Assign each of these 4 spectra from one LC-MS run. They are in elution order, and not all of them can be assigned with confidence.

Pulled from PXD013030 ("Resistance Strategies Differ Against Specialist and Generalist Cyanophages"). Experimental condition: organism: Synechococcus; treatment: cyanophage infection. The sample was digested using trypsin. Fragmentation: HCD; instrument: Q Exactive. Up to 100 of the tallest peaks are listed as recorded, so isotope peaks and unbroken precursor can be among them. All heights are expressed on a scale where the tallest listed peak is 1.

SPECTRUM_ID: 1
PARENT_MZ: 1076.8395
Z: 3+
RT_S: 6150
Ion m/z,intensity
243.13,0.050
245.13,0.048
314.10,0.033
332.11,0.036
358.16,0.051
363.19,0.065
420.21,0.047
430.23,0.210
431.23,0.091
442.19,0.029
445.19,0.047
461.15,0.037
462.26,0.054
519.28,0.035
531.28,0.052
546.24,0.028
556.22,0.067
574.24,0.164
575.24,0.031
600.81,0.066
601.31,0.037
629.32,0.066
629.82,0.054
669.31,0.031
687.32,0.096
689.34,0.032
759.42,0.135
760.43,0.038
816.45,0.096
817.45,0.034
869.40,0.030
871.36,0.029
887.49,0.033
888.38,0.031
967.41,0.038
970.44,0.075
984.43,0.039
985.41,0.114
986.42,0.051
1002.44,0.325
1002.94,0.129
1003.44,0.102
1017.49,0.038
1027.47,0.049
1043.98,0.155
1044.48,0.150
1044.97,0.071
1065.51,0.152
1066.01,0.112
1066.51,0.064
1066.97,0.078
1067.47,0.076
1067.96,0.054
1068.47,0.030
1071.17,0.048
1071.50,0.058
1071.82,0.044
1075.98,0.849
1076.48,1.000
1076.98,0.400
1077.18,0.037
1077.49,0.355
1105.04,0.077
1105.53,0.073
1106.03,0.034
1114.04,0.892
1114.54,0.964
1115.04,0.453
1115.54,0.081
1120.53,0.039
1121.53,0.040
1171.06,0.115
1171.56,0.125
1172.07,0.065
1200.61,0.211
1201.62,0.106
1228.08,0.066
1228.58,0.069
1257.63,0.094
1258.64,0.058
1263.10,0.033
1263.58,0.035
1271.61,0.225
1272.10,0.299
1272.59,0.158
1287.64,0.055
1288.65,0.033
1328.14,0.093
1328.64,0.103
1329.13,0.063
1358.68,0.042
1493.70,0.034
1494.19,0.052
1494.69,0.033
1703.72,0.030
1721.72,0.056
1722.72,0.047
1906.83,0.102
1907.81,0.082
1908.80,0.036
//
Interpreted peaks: b2+ = 243.13 | int EDS-H2O = 314.10 | int EDS = 332.11 | b3+ = 358.16 | y3+ = 363.19 | int PSEQ = 442.19 | b4+ = 445.19 | int EDSE = 461.15 | y4+ = 462.26 | a5+ = 546.24 | b5-H2O+ = 556.22 | b5+ = 574.24 | b5+ isotope = 575.24 | y11++ = 600.81 | y11++ isotope = 601.31 | b6-H2O+ = 669.31 | b6+ = 687.32 | y7+ = 759.42 | y7+ isotope = 760.43 | b16-H2O++ = 869.40 | b8-NH3+ = 871.36 | y8+ = 887.49 | b9-H2O+ = 984.43 | b9-NH3+ = 985.41 | b9-NH3+ isotope = 986.42 | b9+ = 1002.44 | b9+ isotope = 1003.44 | y20++ = 1065.51 | y20++ isotope = 1066.01 | y20++ 2nd isotope = 1066.51 | precursor-NH3+++ = 1071.17 | precursor-NH3+++ isotope = 1071.50 | y21-H2O++ = 1105.04 | y21-H2O++ isotope = 1105.53 | y21-H2O++ 2nd isotope = 1106.03 | y21++ = 1114.04 | y21++ isotope = 1114.54 | y21++ 2nd isotope = 1115.04 | y21++ 3rd isotope = 1115.54 | y22++ = 1171.06 | y22++ isotope = 1171.56 | y22++ 2nd isotope = 1172.07 | y11+ = 1200.61 | y11+ isotope = 1201.62 | y23++ = 1228.08 | y23++ isotope = 1228.58 | y24++ = 1271.61 | y12+ = 1287.64 | y12+ isotope = 1288.65 | y25++ = 1328.14 | y25++ isotope = 1328.64 | y13+ = 1358.68 | y28++ = 1493.70 | y28++ isotope = 1494.19 | y28++ 2nd isotope = 1494.69
Suggested sequence: IEDSEISNNPPGSTK(cam)EDASPSEQPTVVSEK, 85%
Order taken from the database: I1-E2, P11-D17, P20-E22, P24-V26, S28-K30

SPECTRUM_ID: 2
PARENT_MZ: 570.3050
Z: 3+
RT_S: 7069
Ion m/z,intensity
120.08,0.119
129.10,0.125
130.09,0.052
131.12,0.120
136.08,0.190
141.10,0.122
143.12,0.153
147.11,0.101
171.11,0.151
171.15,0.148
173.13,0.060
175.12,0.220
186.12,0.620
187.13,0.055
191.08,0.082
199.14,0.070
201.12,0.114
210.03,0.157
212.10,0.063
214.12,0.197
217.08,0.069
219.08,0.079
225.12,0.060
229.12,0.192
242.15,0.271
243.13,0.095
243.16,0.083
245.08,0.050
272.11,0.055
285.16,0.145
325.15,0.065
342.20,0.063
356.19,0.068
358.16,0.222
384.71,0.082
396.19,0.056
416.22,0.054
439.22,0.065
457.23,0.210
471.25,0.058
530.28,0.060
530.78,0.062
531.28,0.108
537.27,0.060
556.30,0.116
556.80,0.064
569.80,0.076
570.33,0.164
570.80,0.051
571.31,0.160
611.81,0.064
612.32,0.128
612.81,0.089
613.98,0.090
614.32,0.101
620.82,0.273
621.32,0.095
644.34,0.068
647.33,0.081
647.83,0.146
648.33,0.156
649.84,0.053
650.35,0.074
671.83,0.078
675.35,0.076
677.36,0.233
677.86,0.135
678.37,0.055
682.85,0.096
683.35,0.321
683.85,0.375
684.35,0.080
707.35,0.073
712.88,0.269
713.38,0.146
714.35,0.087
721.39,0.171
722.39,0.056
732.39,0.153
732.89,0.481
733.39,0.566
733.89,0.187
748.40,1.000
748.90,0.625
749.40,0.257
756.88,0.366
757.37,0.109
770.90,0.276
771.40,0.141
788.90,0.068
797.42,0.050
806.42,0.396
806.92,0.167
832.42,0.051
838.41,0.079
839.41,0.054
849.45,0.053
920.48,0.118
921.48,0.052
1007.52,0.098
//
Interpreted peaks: y1+ = 175.12 | a2+ = 186.12 | a2+ isotope = 187.13 | b2+ = 214.12 | int VAA = 242.15 | int VAA isotope = 243.16 | b3+ = 285.16 | b4+ = 356.19 | y7++ = 384.71 | y10++ = 556.30 | y10++ isotope = 556.80 | y11-H2O++ = 611.81 | y11++ = 620.82 | y11++ isotope = 621.32 | y12++ = 677.36 | y12++ isotope = 677.86 | y13++ = 712.88 | y13++ isotope = 713.38 | y14++ = 748.40 | y14++ isotope = 748.90 | y14++ 2nd isotope = 749.40
Suggested sequence: (cam)-GVAAIETIEAPGRPDR, 25%

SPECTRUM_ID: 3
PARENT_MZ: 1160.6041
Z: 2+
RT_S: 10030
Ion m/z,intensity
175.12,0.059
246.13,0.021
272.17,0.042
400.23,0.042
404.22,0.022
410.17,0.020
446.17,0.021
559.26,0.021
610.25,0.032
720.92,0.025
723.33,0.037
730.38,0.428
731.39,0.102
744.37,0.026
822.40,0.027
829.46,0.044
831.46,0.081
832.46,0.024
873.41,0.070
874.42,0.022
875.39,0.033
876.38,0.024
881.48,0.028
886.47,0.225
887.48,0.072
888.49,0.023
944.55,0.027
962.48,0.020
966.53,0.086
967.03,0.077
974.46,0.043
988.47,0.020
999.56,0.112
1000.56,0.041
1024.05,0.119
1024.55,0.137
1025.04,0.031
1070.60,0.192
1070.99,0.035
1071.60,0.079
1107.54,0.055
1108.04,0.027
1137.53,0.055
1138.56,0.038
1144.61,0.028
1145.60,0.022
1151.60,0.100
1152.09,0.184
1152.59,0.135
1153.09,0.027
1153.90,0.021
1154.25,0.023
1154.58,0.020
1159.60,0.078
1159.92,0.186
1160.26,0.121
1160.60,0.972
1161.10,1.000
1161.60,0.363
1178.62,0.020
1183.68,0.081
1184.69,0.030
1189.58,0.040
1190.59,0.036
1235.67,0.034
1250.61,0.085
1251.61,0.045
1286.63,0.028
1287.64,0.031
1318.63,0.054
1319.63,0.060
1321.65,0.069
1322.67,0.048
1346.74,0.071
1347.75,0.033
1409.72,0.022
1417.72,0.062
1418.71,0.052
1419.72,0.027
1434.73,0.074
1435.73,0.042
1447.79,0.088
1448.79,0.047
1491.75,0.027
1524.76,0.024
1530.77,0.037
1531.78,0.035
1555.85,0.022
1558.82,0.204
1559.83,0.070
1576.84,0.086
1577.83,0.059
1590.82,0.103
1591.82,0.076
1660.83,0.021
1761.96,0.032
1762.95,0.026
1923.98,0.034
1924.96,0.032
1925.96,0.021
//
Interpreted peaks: y1+ = 175.12 | a2+ = 246.13 | y4+ = 404.22 | y7+ = 730.38 | y7+ isotope = 731.39 | b6+ = 744.37 | y8+ = 829.46 | b7+ = 873.41 | b7+ isotope = 874.42 | y9+ = 886.47 | y9+ isotope = 887.48 | b8+ = 974.46 | y10+ = 999.56 | y10+ isotope = 1000.56 | y19++ = 1024.05 | y19++ isotope = 1024.55 | y19++ 2nd isotope = 1025.04 | y11+ = 1070.60 | y11+ isotope = 1071.60 | b9+ = 1137.53 | precursor-H2O++ = 1151.60 | precursor-NH3++ = 1152.09 | precursor-NH3++ isotope = 1152.59 | precursor-NH3++ 2nd isotope = 1153.09 | precursor++ = 1160.60 | precursor++ isotope = 1161.10 | precursor++ 2nd isotope = 1161.60 | y12+ = 1183.68 | y12+ isotope = 1184.69 | b10+ = 1250.61 | b10+ isotope = 1251.61 | b11+ = 1321.65 | y13+ = 1346.74 | y13+ isotope = 1347.75 | b12-NH3+ = 1417.72 | b12-NH3+ isotope = 1418.71 | b12-NH3+ 2nd isotope = 1419.72 | b12+ = 1434.73 | b12+ isotope = 1435.73 | y14+ = 1447.79 | y14+ isotope = 1448.79 | b13+ = 1491.75 | y15-H2O+ = 1558.82 | y15-H2O+ isotope = 1559.83 | y15+ = 1576.84 | y15+ isotope = 1577.83 | b14+ = 1590.82 | b14+ isotope = 1591.82
Suggested sequence: C(cam)LNGLK(cm)ETYIALGVPTQSAAR, 40%

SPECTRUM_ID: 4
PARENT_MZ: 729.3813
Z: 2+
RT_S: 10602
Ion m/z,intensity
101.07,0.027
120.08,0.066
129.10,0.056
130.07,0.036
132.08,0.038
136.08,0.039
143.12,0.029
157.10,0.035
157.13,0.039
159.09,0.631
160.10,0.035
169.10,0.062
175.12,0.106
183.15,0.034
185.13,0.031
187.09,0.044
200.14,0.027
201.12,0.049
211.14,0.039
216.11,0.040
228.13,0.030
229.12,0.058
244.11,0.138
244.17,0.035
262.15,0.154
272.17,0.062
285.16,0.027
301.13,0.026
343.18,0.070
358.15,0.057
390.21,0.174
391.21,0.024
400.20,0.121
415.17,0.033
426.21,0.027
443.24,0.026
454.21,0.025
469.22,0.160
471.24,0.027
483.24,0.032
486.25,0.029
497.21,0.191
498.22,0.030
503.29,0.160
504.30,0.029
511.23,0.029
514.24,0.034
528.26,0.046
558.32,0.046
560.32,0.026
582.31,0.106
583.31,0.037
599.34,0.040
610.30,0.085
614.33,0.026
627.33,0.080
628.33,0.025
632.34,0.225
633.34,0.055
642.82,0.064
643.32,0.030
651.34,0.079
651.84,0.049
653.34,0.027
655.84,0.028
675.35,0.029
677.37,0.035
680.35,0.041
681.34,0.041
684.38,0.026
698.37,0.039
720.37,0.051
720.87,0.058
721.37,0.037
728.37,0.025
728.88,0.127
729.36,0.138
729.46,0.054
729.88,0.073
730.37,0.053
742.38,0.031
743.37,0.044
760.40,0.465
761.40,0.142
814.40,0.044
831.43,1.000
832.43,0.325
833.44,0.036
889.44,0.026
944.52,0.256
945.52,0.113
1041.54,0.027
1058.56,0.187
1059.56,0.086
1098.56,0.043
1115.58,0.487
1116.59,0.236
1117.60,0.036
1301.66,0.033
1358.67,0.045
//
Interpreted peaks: immonium Q = 101.07 | a2+ = 129.10 | b2+ = 157.10 | int LA-CO = 157.13 | immonium W = 159.09 | immonium W isotope = 160.10 | y1+ = 175.12 | int LA = 185.13 | int NL-CO = 200.14 | int GW-CO = 216.11 | int NL = 228.13 | int GW = 244.11 | y2+ = 262.15 | int GNL = 285.16 | int GWG = 301.13 | b3+ = 343.18 | int WGN = 358.15 | y3+ = 390.21 | y3+ isotope = 391.21 | b4+ = 400.20 | int GWGN = 415.17 | int WGNL = 471.24 | b5-NH3+ = 497.21 | b5-NH3+ isotope = 498.22 | y4+ = 503.29 | y4+ isotope = 504.30 | b5+ = 514.24 | b6-NH3+ = 610.30 | y5-H2O+ = 614.33 | b6+ = 627.33 | b6+ isotope = 628.33 | y5+ = 632.34 | y5+ isotope = 633.34 | y11-NH3++ = 642.82 | y11-NH3++ isotope = 643.32 | y11++ = 651.34 | y11++ isotope = 651.84 | b7-H2O+ = 680.35 | b7+ = 698.37 | precursor-H2O++ = 720.37 | precursor-NH3++ = 720.87 | precursor-NH3++ isotope = 721.37 | y6-H2O+ = 742.38 | y6-NH3+ = 743.37 | y6+ = 760.40 | y6+ isotope = 761.40 | y7-NH3+ = 814.40 | y7+ = 831.43 | y7+ isotope = 832.43 | y7+ 2nd isotope = 833.44 | y8+ = 944.52 | y8+ isotope = 945.52 | y9-NH3+ = 1041.54 | y9+ = 1058.56 | y9+ isotope = 1059.56 | y10-NH3+ = 1098.56 | y10+ = 1115.58 | y10+ isotope = 1116.59 | y11+ = 1301.66 | y12+ = 1358.67
Suggested sequence: VGWGNLAQELQSR, 99%
Cleavage: one end was not made by the enzyme
Order taken from the database: none